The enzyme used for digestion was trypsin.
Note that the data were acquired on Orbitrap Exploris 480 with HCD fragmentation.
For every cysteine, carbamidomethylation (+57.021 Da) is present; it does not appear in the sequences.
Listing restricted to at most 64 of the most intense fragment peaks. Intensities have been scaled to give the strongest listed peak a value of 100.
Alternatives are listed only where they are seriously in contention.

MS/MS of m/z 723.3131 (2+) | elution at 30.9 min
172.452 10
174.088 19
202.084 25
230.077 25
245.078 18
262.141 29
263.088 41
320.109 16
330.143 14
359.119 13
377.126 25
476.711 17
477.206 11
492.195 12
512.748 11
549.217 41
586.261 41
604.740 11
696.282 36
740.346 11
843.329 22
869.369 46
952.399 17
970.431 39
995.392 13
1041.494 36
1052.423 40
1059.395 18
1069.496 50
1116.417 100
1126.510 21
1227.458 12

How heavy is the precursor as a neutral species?
1444.612 Da. Working: subtract the proton mass 1.00728 from the m/z, then multiply by 2.

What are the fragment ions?
  263.088 y2+
  320.109 y3+
  377.126 y4+
  586.261 b5+
  740.346 b7+
  869.369 b8+
  970.431 b9+
  1069.496 b10+
  1126.510 b11+
  245.078 y2-H2O+
  359.119 y4-H2O+
  952.399 b9-H2O+
  476.711 b9-H2O++
  477.206 b9-NH3++
  1041.494 a10+
  230.077 internal GGD

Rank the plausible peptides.
GEQRDPGETVGGDE
Match confidence: very strong

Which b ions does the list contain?
b5, b7, b8, b9, b10 and b11.

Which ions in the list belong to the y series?
y2, y3 and y4.